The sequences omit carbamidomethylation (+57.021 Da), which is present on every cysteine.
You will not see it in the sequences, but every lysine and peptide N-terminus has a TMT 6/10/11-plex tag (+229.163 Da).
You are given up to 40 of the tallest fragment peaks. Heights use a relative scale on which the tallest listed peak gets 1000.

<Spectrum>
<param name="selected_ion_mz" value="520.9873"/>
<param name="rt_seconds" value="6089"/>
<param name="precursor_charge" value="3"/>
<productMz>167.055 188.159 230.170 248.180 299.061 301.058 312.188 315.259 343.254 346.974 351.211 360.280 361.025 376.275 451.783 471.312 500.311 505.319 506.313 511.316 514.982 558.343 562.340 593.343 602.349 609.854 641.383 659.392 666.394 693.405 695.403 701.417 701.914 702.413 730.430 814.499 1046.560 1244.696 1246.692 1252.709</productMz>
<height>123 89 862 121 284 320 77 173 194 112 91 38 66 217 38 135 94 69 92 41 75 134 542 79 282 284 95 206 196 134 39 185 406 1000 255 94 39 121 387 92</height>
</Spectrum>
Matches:
1) IQSTALRGEK	firm
Chemical formula: C62[13C]8H123N17[15N]2O20 | Mass error: -0.0 ppm | Explained intensity: 48% | Bonds covered: 8 of 9 | From protein: Acetyl-CoA carboxylase 1 (ACACA, Q13085) | Neutral mass: 1559.940 Da | Stretches of unproven order: L6-R7
Peak identities: 230.170 cleaved tag | 315.259 a1 | 343.254 b1 | 351.211 y4-17^2 | 376.275 y1 | 451.783 y6^2 | 471.312 b2 | 500.311 b7^2 | 505.319 y2 | 514.982 precursor-18^3 | 558.343 b3 | 562.340 y3 | 593.343 b9^2 | 609.854 y9^2 | 641.383 b4-18 | 659.392 b4 | 701.417 y4-17 | 730.430 b5 | 814.499 y5-17

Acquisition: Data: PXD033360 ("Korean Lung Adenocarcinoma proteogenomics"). The sample was sourced from Homo sapiens. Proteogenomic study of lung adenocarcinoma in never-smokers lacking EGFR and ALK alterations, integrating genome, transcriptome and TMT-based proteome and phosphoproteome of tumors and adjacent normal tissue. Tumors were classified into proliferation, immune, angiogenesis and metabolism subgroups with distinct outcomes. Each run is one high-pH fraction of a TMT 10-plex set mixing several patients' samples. Sample details: material: lung tissue; clinical group: never-smoker lung adenocarcinoma without EGFR or ALK alteration; extract: tryptic peptides, high-pH reversed-phase fraction, global proteome; fraction: 9. Peptides were produced with trypsin as the protease. Mass spectrometer Q Exactive, fragmentation HCD.